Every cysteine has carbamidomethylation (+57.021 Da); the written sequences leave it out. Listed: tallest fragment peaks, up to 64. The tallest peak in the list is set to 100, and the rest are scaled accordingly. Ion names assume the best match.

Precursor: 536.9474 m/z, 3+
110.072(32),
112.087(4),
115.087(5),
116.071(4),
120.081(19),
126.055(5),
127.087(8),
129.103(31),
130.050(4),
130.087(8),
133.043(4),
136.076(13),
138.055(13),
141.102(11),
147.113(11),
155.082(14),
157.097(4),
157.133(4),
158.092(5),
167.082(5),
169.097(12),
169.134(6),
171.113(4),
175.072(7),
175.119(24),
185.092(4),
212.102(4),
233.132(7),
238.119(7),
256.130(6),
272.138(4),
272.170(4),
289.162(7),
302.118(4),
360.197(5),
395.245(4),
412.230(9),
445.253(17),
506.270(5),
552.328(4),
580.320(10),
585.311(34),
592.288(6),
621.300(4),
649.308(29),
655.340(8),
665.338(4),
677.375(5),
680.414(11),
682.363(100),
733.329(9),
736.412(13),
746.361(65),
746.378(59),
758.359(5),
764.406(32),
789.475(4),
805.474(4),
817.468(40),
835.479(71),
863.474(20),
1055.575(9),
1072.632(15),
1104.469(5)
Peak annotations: 175.119 is y1 +R; 289.162 is y2 +N; 445.253 is y4 +GV; 592.288 is y5 +M(ox); 649.308 is y6 +G; 746.361 is y7 +P; 155.082 is b2 +GP; 256.130 is b3 +T; 412.230 is b4 +R; 580.320 is b6 +PA; 677.375 is b7 +P; 764.406 is b8 +S; 863.474 is b9 +V; 158.092 is y1-NH3; 272.138 is y2-NH3; 585.311 is y6-CH4SO; 682.363 is y7-CH4SO; 238.119 is b3-H2O; 127.087 is a2; 552.328 is a6; 736.412 is a8; 835.479 is a9; 302.118 is internal PGM(ox); 112.087 is Imm-R-NH3
ID: GPTRPAPSVPGM(ox)GVNR
Conf.: 99%
Other possibilities: n/a
Formula: C67H113N23O21S
Monoisotopic mass: 1607.8202 Da
Intensity explained: 55%
Bonds covered: 12 of 15
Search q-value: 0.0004
Precursor neutral mass: 1607.820 Da

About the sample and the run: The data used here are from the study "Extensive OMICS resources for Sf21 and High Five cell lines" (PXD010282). The study covers Spodoptera frugiperda and Trichoplusia ni. The sample: strain: Sf21; material: cells; extract: tryptic peptides, high pH reversed-phase prefractionated; method: MaxQuant Andromeda peak list, HCD FTMS. Proteins were cut into peptides with trypsin. Charge deconvolution was applied to those fragments whose charge was readable.